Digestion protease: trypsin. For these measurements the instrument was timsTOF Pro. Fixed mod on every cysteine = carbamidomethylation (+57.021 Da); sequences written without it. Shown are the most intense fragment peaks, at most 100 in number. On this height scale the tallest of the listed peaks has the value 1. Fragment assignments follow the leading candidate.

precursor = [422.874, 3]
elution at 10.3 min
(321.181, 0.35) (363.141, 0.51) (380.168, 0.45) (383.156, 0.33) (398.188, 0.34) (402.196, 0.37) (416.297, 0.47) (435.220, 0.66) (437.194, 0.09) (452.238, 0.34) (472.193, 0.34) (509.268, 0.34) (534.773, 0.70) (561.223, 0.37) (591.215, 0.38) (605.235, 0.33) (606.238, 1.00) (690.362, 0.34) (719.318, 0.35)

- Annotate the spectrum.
  321.181 y3, 435.220 y4, 363.141 b3, 606.238 b5, 719.318 b6, 380.168 internal HNQ

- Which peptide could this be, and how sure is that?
  [Gln->pyro-Glu]-QHNQDLINSSK
Estimated confidence: 0.99

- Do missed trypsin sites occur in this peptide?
  None present.